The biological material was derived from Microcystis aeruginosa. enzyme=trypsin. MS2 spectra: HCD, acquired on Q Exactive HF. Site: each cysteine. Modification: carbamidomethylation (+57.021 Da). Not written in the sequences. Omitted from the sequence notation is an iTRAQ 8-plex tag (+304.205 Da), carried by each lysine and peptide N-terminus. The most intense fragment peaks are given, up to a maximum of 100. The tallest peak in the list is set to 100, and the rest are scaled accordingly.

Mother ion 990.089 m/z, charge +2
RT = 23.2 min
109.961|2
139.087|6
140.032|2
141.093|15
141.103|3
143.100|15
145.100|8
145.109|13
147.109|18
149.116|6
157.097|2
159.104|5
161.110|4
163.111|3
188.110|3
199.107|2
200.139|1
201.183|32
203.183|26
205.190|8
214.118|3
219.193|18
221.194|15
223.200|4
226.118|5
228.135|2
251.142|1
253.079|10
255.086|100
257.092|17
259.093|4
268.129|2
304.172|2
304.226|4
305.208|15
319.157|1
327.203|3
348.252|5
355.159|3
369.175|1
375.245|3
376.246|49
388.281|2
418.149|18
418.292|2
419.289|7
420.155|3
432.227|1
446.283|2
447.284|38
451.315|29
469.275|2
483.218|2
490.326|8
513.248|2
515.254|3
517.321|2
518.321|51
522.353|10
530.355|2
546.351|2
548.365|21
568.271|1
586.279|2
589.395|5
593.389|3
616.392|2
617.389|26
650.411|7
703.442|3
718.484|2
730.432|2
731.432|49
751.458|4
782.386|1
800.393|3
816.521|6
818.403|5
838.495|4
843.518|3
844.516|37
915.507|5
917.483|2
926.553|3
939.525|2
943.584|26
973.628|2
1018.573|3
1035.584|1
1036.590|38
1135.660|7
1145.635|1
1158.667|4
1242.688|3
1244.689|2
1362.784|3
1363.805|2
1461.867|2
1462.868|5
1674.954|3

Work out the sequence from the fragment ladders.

Precursor m/z 990.089 at 2+ works out to 1978.163 Da neutral mass.

y ladder from the C-terminus, baseline water + proton = 19.018:
y1 451.315: +432.297 = K(+304.21)
y2 522.353: +71.038 = A
y3 593.389: +71.036 = A
y4 650.411: +57.022 = G
y5 751.458: +101.047 = T
y6 838.495: +87.037 = S
y8 1036.590: +198.095 = a gap (could be P + T, in either order)
y9 1135.660: +99.070 = V
y11 1362.784: +227.124 = a gap (could be A + R, or L/I + N, or Q + V, in either order)
The gap from the last y ion to the whole peptide (MH+) is 616.39, which corresponds to an unresolved gap

b ladder, starting at 1.007 for a proton, read from the N-terminus:
b1 376.246: +375.239 = A with the terminal +304.21
b2 447.284: +71.038 = A
b3 518.321: +71.037 = A
b4 617.389: +99.068 = V
b5 731.432: +114.043 = N
b6 844.516: +113.084 = L/I
b7 943.584: +99.068 = V

The steps fix AAAVNLV{198.095}STGAAK, where a mass stands for residues that they leave open. Leu and Ile weigh the same, so both are written L.

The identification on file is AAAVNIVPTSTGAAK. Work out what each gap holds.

198.095 = PT (calculated 198.100)
Peptide mass: 1978.167 Da (calculated).

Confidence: 99%
Assigned peaks: int PT at 199.107, int NI-28 at 200.139, int VN at 214.118, int NI at 228.135, int VNI at 327.203, a1 at 348.252, b1 at 376.246, a2 at 419.289, b2 at 447.284, y1 at 451.315, a3 at 490.326, b3 at 518.321, y2 at 522.353, a4 at 589.395, y3 at 593.389, b4 at 617.389, y4 at 650.411, a5 at 703.442, b5 at 731.432, y5 at 751.458, a6 at 816.521, y6 at 838.495, b6 at 844.516, b7-17 at 926.553, b7 at 943.584, y8-18 at 1018.573, y8 at 1036.590, y9 at 1135.660, y11 at 1362.784